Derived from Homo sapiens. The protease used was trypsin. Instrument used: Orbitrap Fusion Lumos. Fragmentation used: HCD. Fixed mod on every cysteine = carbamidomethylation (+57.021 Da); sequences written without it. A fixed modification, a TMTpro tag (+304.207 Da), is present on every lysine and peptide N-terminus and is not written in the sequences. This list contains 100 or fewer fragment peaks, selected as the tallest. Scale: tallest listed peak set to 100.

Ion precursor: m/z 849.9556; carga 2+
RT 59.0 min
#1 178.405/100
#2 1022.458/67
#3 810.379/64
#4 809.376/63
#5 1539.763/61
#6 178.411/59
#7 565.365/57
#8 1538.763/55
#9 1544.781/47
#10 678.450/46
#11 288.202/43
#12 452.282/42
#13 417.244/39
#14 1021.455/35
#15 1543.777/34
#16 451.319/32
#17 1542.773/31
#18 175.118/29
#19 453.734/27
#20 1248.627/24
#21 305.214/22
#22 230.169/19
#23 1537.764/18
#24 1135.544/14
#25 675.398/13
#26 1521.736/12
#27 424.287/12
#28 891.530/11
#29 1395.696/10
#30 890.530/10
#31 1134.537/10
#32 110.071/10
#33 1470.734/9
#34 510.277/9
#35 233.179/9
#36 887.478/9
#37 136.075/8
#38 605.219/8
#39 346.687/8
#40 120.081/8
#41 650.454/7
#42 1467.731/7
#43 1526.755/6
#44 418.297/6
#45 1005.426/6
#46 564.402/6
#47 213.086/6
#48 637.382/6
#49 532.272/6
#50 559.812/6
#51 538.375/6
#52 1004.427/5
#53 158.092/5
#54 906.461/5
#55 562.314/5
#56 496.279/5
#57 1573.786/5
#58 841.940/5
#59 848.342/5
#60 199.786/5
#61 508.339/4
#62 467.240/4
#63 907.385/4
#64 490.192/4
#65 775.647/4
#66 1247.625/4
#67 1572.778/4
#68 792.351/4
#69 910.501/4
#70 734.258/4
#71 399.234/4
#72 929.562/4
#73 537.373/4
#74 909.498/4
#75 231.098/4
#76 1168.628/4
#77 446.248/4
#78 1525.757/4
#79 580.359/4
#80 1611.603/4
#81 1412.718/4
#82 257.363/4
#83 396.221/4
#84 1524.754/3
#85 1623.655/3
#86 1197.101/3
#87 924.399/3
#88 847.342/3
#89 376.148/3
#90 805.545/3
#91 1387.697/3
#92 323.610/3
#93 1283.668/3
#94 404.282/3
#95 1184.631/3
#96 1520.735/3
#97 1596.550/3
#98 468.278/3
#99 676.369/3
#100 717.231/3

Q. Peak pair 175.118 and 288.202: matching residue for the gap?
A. For a gap of 113.084, the match is leucine or isoleucine (L/I), with residue mass 113.084.

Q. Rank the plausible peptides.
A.
  FLIPDYNDEIR	99%

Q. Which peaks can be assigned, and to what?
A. 175.12 y1, 288.20 y2, 417.24 y3, 532.27 y4, 809.38 y6, 924.40 y7, 1021.46 y8, 1134.54 y9, 1247.63 y10, 452.28 b1, 565.37 b2, 678.45 b3, 890.53 b5, 158.09 y1-NH3, 399.23 y3-H2O, 792.35 y6-NH3, 907.39 y7-NH3, 1004.43 y8-NH3, 424.29 a1, 537.37 a2, 650.45 a3, 376.15 internal PDY, 490.19 internal PDYN, 605.22 internal PDYND, 734.26 internal PDYNDE, 120.08 F immonium, 136.08 Y immonium, 305.21 intact tag, 810.38 y6 M+1, 891.53 b5 M+1, 1005.43 y8-NH3 M+1, 1135.54 y9 M+1

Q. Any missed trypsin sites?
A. Zero.

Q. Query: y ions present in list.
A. y1, y2, y3, y4, y6, y7, y8, y9 and y10.